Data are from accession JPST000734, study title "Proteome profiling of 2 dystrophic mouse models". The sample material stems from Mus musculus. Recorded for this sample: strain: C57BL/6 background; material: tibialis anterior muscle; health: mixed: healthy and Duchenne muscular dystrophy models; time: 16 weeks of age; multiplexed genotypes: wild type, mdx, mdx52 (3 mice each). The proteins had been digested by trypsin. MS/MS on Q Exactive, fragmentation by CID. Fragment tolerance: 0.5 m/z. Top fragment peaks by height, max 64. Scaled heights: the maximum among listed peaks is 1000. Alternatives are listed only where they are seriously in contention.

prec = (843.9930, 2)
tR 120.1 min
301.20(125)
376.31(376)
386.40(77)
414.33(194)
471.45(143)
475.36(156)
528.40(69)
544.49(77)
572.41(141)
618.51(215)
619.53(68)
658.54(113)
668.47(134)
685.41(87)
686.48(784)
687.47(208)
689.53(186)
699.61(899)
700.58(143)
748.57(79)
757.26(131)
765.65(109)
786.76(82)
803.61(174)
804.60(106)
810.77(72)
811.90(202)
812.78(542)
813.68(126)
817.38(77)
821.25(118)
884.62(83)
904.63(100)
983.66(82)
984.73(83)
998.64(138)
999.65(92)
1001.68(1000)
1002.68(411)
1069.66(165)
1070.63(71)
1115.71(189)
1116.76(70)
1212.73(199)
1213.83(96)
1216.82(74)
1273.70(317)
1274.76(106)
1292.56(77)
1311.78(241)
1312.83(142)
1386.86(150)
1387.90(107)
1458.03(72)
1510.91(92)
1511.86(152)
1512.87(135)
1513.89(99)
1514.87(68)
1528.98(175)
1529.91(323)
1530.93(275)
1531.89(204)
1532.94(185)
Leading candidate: (+229.16)-ALGTNPTNAE(+14.02)VK(+229.16) (strong, 90%)
Chemical formula: C68[13C]8H129N17[15N]2O23 | Error: -0.2 ppm | Explained intensity: 60% | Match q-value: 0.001 | Protein: Myosin light chain 1/3, skeletal muscle isoform (Myl1, P05977) | Residues: 75-86 | Organism: Mus musculus | Neutral mass: 1685.971 Da | Order not shown by the fragments: none
Marked peaks: 301.20 (b1); 376.31 (y1); 386.40 (a2); 414.33 (b2); 471.45 (b3); 475.36 (y2); 544.49 (a4); 572.41 (b4); 618.51 (y3); 619.53 (y3 13C); 658.54 (a5); 668.47 (b5-H2O); 686.48 (b5); 687.47 (b5 13C); 689.53 (y4); 803.61 (y5); 804.60 (y5 13C); 884.62 (b7); 904.63 (y6); 983.66 (y7-H2O); 998.64 (b8); 999.65 (b8 13C); 1001.68 (y7); 1002.68 (y7 13C); 1069.66 (b9); 1070.63 (b9 13C); 1115.71 (y8); 1116.76 (y8 13C); 1212.73 (b10); 1213.83 (b10 13C); 1216.82 (y9); 1273.70 (y10); 1274.76 (y10 13C); 1311.78 (b11); 1312.83 (b11 13C); 1386.86 (y11); 1387.90 (y11 13C)